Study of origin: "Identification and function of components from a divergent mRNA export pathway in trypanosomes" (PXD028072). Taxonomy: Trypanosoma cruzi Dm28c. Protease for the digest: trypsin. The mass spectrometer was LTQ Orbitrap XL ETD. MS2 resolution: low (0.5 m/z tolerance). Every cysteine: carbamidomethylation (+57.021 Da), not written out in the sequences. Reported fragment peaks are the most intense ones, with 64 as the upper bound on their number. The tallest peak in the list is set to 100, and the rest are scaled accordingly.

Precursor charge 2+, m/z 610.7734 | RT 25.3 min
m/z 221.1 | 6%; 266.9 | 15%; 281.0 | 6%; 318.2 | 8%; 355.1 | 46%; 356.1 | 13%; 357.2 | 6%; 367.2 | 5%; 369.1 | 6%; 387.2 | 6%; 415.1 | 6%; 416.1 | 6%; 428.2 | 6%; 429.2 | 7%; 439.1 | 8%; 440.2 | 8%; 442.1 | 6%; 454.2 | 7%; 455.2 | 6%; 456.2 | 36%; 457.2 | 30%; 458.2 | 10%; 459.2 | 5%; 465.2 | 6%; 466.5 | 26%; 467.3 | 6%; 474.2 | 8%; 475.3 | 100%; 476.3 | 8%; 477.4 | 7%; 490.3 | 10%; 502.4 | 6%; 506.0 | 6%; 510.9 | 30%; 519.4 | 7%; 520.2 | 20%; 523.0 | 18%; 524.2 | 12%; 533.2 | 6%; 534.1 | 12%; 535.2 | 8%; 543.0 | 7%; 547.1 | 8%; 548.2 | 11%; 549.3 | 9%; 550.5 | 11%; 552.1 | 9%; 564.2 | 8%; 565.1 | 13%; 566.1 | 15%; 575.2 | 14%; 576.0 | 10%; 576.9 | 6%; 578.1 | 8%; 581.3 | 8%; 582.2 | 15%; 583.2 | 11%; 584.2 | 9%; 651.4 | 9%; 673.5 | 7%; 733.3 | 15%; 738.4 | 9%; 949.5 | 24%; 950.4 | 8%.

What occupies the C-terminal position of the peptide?
Lysine, symbol K.

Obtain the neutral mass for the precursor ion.
It is 1219.532 Da, since (m/z − 1.00728) × 2 gives that value.

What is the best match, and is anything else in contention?
EAAPNSMGANMK [confident, 99%]

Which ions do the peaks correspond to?
y9^2 475.3, y10^2 510.9, y9 949.5, y5 520.2, b6-H2O 552.1, y6 651.4, y7 738.4, y9 isotope 950.4, b5-H2O 465.2, b4 369.1

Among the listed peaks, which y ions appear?
y5, y6, y7, y9 and y10.

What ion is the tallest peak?
m/z 475.3 is y9^2: the last 9 residues (PNSMGANMK), charge 2+.

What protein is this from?
Putative 60S ribosomal protein L12 (C3747_1g62, A0A2V2XPH2), residues 115 to 126 (shared; other genes: 2).